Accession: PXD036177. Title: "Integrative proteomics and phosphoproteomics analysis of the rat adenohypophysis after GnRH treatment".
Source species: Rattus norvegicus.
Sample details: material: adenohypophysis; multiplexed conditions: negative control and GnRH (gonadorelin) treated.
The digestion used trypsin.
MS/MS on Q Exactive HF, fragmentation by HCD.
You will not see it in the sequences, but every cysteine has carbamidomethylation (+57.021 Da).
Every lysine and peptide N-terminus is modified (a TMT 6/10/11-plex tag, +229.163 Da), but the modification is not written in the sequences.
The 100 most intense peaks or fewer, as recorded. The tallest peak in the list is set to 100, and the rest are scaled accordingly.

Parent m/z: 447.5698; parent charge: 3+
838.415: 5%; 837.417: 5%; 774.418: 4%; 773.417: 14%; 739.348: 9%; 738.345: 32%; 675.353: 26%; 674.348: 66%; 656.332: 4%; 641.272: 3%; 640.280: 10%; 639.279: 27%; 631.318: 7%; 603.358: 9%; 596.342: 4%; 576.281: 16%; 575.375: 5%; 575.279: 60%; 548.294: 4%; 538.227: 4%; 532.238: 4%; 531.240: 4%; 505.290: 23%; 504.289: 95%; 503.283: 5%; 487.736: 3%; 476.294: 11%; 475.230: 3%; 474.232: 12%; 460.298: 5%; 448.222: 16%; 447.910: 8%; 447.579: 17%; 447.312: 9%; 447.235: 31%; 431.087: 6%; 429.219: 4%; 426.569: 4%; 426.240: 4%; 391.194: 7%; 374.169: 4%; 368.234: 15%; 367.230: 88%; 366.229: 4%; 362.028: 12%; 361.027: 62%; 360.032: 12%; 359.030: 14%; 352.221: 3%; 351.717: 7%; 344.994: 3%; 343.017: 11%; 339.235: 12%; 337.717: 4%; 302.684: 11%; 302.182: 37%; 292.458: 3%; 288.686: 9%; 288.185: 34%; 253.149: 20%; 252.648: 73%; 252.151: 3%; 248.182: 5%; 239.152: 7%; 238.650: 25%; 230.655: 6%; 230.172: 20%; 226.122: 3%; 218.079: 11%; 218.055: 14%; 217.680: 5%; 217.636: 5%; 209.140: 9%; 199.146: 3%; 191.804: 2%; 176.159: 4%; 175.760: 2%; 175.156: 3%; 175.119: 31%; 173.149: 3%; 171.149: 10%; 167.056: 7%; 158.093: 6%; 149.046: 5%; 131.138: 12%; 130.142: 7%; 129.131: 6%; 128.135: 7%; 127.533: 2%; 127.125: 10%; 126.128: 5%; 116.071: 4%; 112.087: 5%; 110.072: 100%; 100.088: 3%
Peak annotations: y1 = 175.119; y3 = 391.194; y4 = 538.227; y5 = 639.279; y6 = 738.345; y7 = 837.417; y8^2 = 487.736; b1 = 367.230; b2 = 504.289; b2^2 = 252.648; b3 = 603.358; b3^2 = 302.182; b4^2 = 351.717; y1-NH3 = 158.093; y3-NH3 = 374.169; y4-CH4SO = 474.232; y5-CH4SO = 575.279; y6-CH4SO = 674.348; y7-CH4SO = 773.417; a1 = 339.235; a2 = 476.294; prec-CH4SO^3 = 426.240; int(VV-CO) = 171.149; int(VV) = 199.146; immonium H = 110.072; immonium R-NH3 = 112.087; intact tag = 230.172; reporter ion = 126.128; reporter ion = 127.125; reporter ion = 128.135; reporter ion = 129.131; reporter ion = 130.142; reporter ion = 131.138; b2^2 iso1 = 253.149; b3^2 iso1 = 302.684; b4^2 iso1 = 352.221; b1 iso1 = 368.234; b2 iso1 = 505.290; y5-CH4SO iso1 = 576.281; y5 iso1 = 640.280; y6-CH4SO iso1 = 675.353; y6 iso1 = 739.348; y7-CH4SO iso1 = 774.418; y7 iso1 = 838.415
ID: HHVVTM[+15.9949]SER (confidence 0.99)
PTMs: oxidation on M6; Calculated mass: 1339.6870 Da; Precursor error: +0.5 ppm; Matched intensity: 68%; Backbone bonds with an ion: 7 of 8; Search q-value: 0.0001; From protein: Dystonin (Dst, A0A8I5ZQD4); Position in protein: 467-475; Protein's organism: Rattus norvegicus; Measured neutral mass: 1339.688 Da; Order taken from the database: S7-E8